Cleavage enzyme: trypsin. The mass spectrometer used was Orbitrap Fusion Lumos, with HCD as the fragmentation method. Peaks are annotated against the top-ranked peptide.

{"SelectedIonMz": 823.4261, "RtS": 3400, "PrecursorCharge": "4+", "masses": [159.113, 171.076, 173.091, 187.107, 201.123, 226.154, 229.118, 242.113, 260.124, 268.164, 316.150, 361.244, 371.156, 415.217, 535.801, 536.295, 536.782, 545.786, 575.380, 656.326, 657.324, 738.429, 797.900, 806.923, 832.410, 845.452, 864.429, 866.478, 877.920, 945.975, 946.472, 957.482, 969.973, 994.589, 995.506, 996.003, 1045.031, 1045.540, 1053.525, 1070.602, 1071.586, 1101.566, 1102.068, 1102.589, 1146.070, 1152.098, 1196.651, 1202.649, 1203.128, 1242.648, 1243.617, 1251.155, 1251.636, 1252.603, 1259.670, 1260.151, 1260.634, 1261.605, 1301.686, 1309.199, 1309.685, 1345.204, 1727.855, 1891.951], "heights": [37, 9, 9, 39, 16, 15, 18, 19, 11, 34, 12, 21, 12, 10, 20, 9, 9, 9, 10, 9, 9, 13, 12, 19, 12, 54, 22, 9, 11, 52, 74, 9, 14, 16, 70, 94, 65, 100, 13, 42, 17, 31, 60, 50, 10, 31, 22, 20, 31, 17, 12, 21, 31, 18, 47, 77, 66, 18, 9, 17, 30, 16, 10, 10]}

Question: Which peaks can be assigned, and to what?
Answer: y3 = 361.24, y5 = 575.38, y6 = 738.43, y9 = 994.59, y11 = 1196.65, y14²⁺ = 806.92, y15 = 1727.86, y15²⁺ = 864.43, y16²⁺ = 945.98, y17²⁺ = 995.51, y18²⁺ = 1045.03, y19²⁺ = 1101.57, y20²⁺ = 1152.10, y22²⁺ = 1259.67, y23²⁺ = 1309.20, b2 = 187.11, b4 = 415.22, b12 = 1202.65, b13 = 1301.69, y22-NH3²⁺ = 1251.16, b3-H2O = 268.16, b7-H2O = 656.33, a2 = 159.11, int STA-H2O = 242.11, int STA = 260.12, int SVE = 316.15, y16²⁺ iso1 = 946.47, y17²⁺ iso1 = 996.00, y18²⁺ iso1 = 1045.54, y19²⁺ iso1 = 1102.07

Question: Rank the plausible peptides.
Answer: VSVESTAVNTTLVVYDC(+57.02)QKSDAGKYTITLK
Match confidence: 99%

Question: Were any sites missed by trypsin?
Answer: It contains 2, located after K19 and K24.

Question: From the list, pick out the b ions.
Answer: b2, b4, b12 and b13.